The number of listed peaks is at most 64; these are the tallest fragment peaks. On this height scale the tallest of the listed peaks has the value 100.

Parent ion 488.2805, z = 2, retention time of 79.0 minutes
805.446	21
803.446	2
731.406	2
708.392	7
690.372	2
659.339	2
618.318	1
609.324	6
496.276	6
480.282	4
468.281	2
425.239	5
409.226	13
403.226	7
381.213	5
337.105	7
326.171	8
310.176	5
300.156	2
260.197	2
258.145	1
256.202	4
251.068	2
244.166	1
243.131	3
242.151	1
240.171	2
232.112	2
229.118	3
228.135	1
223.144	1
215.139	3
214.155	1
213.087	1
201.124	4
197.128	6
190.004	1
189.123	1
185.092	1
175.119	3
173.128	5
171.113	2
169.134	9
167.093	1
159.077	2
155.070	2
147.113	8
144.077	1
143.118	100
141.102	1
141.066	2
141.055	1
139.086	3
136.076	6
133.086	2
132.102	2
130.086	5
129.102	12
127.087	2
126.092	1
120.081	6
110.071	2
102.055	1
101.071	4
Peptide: [Carbamidomethyl]-LPVEVAYK (confidence 90%)
Modified residues: carbamidomethylation on the N-terminus
Precursor error: +2.8 ppm
Share of listed intensity explained: 71%
Cleavages seen: 7 of 7
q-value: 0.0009
From protein: Plectin (PLEC, Q15149)
Neutral mass: 974.546 Da
Matched peaks:
805.446	21 = y7
803.446	2 = none
731.406	2 = none
708.392	7 = y6
690.372	2 = none
659.339	2 = int(PVEVAY)
618.318	1 = none
609.324	6 = y5
496.276	6 = b4
480.282	4 = y4
468.281	2 = a4
425.239	5 = int(PVEV)
409.226	13 = none
403.226	7 = y7(2+)
381.213	5 = y3
337.105	7 = none
326.171	8 = int(PVE)
310.176	5 = y2
300.156	2 = int(EVA)
260.197	2 = none
258.145	1 = none
256.202	4 = none
251.068	2 = none
244.166	1 = none
243.131	3 = none
242.151	1 = none
240.171	2 = a2
232.112	2 = none
229.118	3 = int(VE)
228.135	1 = none
223.144	1 = none
215.139	3 = none
214.155	1 = none
213.087	1 = none
201.124	4 = int(VE-CO)
197.128	6 = int(PV)
190.004	1 = none
189.123	1 = none
185.092	1 = none
175.119	3 = none
173.128	5 = none
171.113	2 = b1
169.134	9 = int(PV-CO)
167.093	1 = none
159.077	2 = none
155.070	2 = none
147.113	8 = y1
144.077	1 = none
143.118	100 = a1
141.102	1 = none
141.066	2 = none
141.055	1 = none
139.086	3 = none
136.076	6 = Y immonium
133.086	2 = none
132.102	2 = none
130.086	5 = y1-NH3
129.102	12 = y1-H2O
127.087	2 = none
126.092	1 = none
120.081	6 = none
110.071	2 = none
102.055	1 = E immonium
101.071	4 = none

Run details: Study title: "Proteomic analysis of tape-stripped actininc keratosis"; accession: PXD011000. Material from Homo sapiens was analysed. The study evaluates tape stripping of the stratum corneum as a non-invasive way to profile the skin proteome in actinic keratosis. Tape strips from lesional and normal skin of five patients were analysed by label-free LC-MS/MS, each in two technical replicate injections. The sample: material: skin stratum corneum (tape strip); clinical group: actinic keratosis lesion. Digestion protease: trypsin. Run on Q Exactive, fragmented with HCD.